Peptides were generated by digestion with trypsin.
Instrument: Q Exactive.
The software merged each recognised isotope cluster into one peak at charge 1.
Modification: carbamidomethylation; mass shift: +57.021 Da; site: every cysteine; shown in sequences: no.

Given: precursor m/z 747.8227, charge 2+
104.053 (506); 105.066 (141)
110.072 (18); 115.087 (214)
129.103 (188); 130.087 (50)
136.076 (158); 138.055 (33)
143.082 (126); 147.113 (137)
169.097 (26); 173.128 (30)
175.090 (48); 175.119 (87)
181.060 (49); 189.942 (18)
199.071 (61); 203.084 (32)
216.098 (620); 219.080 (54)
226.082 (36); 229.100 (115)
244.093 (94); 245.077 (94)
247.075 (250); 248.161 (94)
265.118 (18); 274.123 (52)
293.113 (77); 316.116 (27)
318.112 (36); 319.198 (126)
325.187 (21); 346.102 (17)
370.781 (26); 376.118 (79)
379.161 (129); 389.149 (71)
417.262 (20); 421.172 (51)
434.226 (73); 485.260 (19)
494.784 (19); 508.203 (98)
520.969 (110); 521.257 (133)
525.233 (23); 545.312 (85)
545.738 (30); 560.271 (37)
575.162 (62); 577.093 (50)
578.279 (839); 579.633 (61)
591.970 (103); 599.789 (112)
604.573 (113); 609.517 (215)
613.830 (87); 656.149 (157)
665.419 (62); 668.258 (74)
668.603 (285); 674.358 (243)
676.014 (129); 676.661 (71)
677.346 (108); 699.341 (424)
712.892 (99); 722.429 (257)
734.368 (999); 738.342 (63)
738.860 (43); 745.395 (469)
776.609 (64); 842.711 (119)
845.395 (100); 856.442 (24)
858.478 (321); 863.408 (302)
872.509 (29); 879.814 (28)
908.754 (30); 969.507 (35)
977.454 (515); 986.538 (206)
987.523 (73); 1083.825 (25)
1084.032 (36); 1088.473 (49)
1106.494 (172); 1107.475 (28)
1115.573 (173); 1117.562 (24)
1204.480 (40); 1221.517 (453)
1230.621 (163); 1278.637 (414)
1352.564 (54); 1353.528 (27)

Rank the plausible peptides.
AAMDENEGVGSDATK
Confidence: confident, 99%
Alternatives: nothing close

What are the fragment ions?
104.053 imm M | 115.087 a_2 | 129.103 y_1-H2O | 130.087 y_1-NH3 | 143.082 b_2 | 147.113 y_1 | 248.161 y_2 | 274.123 b_3 | 318.112 internal AMD | 319.198 y_3 | 376.118 internal MDE | 389.149 b_4 | 434.226 y_4 | 521.257 y_5 | 560.271 y_6-H2O | 578.279 y_6 | 677.346 y_7 | 734.368 y_8 | 845.395 y_9-H2O | 863.408 y_9 | 977.454 y_10 | 1106.494 y_11 | 1221.517 y_12 | 1352.564 y_13